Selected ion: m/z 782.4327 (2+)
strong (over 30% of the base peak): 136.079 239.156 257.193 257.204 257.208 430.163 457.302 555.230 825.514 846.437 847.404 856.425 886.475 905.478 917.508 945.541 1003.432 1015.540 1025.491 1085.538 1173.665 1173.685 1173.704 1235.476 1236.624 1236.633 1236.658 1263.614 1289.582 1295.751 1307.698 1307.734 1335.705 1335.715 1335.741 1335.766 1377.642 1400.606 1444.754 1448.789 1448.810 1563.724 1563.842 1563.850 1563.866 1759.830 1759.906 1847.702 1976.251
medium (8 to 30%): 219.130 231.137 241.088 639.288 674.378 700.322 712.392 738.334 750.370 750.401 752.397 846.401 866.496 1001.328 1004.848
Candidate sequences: {"DFKDALARVYGVIP": 0.90}
PTMs: none; Theoretical neutral mass: 1562.8457 Da; Precursor error: +3.3 ppm; Matched intensity: 15%; Cleavages seen: 5 of 13; Protein: Ribonuclease T2 (RNASET2, O00584); Location: 167-180; Taxon: Homo sapiens; Observed mass: 1562.851 Da
Marked peaks:
y11	1173.665
b11	1236.633
a12	1307.698
b12	1335.705
b13	1448.789
y13	1448.810
precursor	1563.850

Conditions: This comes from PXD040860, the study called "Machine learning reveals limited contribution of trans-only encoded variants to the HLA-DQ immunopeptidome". The origin of the sample is Homo sapiens. No enzymatic digestion preceded the measurement of these peptides. Acquisition was done on TripleTOF 5600.